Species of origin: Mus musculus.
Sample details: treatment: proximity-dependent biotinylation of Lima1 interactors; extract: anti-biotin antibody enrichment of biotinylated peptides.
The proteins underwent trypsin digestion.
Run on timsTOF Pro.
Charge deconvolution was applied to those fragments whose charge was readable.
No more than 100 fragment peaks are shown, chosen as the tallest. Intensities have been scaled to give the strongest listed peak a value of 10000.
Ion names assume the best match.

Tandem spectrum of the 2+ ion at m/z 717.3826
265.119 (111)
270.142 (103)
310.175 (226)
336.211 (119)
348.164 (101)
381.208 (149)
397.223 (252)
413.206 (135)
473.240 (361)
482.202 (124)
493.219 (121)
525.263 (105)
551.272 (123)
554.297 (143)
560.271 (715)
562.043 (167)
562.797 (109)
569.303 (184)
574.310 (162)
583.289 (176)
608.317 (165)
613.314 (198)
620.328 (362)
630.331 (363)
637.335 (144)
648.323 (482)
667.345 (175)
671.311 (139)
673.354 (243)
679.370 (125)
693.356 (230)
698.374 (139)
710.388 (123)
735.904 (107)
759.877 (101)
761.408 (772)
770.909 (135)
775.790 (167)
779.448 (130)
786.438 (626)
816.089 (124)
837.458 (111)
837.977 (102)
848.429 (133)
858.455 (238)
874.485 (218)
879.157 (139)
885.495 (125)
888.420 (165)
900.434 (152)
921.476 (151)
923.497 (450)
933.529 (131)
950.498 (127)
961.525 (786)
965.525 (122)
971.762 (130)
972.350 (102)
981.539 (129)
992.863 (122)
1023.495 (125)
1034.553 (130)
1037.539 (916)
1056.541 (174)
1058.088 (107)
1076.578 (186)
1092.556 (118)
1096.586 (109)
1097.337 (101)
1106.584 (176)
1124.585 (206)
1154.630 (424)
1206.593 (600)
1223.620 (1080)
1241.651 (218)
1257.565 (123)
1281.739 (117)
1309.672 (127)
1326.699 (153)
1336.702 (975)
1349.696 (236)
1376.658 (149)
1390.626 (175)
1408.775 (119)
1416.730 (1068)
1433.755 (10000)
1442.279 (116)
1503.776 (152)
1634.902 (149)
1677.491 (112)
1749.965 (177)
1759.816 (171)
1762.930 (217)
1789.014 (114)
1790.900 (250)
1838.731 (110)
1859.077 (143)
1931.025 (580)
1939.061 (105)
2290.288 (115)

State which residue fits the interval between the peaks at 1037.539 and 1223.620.
The observed gap, 186.081, agrees with the residue mass of tryptophan (W), 186.079.

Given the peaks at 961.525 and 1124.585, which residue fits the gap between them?
For a gap of 163.060, the match is tyrosine (Y), with residue mass 163.063.

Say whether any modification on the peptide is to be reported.
No, none to report.

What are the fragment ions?
310.175: y2 | 473.240: y3 | 560.271: y4 | 673.354: y5 | 786.438: y6 | 923.497: y7 | 1037.539: y8 | 1223.620: y9 | 1336.702: y10 | 397.223: b3 | 648.323: b5 | 761.408: b6 | 381.208: b6(2+) | 874.485: b7 | 961.525: b8 | 1124.585: b9 | 562.797: b9(2+) | 1206.593: y9-NH3 | 1106.584: b9-H2O | 620.328: a5 | 933.529: a8 | 1096.586: a9 | 1433.755: precursor | 551.272: internal LWNH

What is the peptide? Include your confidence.
PLWNHLLSYYK, 99%

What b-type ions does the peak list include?
b3, b5, b6, b7, b8 and b9.

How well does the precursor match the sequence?
m/z calculated: 717.3824. Resulting error: +0.2 ppm.

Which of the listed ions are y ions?
y2, y3, y4, y5, y6, y7, y8, y9 and y10.

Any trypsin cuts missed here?
Zero.